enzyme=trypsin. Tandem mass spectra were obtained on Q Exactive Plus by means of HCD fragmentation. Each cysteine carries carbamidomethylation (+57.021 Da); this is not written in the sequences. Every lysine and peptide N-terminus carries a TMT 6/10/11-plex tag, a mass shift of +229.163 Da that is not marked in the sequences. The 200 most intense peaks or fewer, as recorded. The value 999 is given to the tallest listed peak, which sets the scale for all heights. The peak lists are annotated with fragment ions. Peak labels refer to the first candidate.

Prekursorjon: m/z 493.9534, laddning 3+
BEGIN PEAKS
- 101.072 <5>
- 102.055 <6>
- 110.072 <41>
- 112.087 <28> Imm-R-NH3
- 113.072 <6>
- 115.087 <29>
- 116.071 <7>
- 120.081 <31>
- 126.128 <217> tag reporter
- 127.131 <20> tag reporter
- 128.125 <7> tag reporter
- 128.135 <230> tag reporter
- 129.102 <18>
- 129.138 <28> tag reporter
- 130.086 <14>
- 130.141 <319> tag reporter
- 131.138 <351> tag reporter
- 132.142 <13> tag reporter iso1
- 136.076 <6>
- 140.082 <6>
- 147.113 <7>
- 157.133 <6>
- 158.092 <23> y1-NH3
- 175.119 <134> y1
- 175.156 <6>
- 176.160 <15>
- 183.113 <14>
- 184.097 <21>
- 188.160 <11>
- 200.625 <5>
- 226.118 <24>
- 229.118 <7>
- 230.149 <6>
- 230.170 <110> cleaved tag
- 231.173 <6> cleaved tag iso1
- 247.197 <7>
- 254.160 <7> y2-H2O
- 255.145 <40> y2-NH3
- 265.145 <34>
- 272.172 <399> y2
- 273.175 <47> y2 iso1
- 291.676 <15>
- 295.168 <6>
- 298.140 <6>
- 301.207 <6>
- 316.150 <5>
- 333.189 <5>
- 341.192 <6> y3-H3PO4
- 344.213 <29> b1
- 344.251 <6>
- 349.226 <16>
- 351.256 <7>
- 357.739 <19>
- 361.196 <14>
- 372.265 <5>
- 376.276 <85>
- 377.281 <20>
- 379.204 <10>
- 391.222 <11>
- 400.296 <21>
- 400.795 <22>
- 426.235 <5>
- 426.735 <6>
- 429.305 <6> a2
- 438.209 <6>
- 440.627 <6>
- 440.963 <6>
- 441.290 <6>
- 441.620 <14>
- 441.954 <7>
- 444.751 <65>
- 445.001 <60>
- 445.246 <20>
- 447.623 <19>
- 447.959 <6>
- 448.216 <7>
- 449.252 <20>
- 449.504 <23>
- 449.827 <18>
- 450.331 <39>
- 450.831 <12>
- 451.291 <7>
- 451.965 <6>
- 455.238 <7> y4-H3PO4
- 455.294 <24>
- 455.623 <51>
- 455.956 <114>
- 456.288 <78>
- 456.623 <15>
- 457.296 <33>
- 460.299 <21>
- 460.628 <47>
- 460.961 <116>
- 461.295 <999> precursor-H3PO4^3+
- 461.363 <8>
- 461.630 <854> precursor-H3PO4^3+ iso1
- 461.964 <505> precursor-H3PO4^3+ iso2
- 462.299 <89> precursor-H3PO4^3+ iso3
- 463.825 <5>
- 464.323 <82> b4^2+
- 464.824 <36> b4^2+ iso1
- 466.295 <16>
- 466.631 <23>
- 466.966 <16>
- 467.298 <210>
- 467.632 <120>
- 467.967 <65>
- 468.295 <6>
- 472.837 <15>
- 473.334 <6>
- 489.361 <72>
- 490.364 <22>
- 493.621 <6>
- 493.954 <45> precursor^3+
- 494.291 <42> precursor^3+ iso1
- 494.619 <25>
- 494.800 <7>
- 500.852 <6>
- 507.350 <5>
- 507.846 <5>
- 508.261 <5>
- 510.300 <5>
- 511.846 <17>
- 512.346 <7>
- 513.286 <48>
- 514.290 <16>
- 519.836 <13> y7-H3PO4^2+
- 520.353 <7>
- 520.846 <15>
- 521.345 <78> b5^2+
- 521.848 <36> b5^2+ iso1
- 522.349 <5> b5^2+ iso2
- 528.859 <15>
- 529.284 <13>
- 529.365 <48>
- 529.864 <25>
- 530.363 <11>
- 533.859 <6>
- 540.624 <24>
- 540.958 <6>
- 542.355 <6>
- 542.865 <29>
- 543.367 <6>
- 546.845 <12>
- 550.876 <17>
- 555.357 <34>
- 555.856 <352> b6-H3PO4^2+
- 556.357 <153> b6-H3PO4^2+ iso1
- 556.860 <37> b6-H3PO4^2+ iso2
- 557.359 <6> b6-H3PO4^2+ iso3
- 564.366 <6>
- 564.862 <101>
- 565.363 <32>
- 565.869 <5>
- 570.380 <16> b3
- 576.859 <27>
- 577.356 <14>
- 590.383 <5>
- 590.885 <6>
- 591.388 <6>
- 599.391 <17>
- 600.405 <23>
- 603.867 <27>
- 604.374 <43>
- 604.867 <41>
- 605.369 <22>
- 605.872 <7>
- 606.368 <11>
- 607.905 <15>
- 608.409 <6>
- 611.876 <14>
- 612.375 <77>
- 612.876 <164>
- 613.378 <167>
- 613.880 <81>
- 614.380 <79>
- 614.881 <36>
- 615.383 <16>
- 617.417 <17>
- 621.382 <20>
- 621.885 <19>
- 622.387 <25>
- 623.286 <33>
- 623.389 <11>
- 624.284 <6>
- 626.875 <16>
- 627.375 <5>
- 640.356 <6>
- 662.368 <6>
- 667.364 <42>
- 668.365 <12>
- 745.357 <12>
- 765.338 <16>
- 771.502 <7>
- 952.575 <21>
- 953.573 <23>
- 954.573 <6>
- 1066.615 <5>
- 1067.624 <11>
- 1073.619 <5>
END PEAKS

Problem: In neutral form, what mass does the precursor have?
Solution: By the relation M = (m/z − 1.00728) × 3, M is 1478.838 Da.

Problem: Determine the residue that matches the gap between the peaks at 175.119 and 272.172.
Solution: The gap amounts to 97.053; the matching residue is proline (P) at residue mass 97.053.

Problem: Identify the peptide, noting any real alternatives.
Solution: NLLKNS(ph)PR, probability 0.99

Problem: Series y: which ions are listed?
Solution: y1 and y2.

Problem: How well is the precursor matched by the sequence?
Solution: The error is +0.5 ppm, given a calculated m/z of 493.9531.

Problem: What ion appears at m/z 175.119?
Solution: The ion y1 accounts for m/z 175.119: the last residue (R), charge 1+.

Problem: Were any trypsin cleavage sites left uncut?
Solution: 1 found, after K4.